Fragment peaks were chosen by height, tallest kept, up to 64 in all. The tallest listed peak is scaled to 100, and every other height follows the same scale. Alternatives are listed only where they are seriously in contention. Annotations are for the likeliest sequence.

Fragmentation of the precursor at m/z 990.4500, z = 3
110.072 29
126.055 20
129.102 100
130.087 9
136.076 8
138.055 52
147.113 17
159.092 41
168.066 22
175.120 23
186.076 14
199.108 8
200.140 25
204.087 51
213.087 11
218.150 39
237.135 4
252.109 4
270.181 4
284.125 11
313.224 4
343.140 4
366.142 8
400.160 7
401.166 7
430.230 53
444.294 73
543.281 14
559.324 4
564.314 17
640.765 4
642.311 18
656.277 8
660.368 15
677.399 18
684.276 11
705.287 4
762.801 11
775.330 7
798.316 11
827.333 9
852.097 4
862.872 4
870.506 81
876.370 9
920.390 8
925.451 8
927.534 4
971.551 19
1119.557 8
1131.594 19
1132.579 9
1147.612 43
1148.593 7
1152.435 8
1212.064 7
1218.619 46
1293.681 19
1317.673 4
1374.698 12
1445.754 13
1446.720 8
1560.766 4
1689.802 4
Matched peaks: 870.506 [y8], 444.294 [y4], 1218.619 [y11], 159.092 [imm W], 110.072 [imm H], 175.120 [y1], 1131.594 [y10], 971.551 [y9], 660.368 [y6], 1445.754 [y14], 1374.698 [y13], 762.801 [b13^2], 798.316 [b7], 684.276 [b6], 876.370 [b16^2], 656.277 [a6], 1152.435 [b10], 199.108 [internal-TP], 1212.064 [y22^2], 400.160 [b4-18], 270.181 [internal-GVI], 252.109 [internal-HN], 1560.766 [y15], 640.765 [b11^2], 705.287 [b12^2], 559.324 [y5], 343.140 [b3-18], 1689.802 [y16], 1317.673 [y12]
Assignment: SSWGEHNC(cam)GHKEDAGVSC(cam)TPLTDGVIR, almost certain
Formula: C122H189N39O44S2
Calculated monoisotopic mass: 2968.3192 Da
Error: +3.0 ppm
Intensity explained: 43%
Taxon: Homo sapiens
Precursor neutral mass: 2968.328 Da

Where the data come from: This one is from Homo sapiens. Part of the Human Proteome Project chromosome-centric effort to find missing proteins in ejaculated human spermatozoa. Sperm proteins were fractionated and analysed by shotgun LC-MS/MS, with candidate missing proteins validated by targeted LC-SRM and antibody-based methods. Recorded for this sample: material: ejaculated spermatozoa. The digesting enzyme was trypsin. The peptide ions were fragmented by HCD.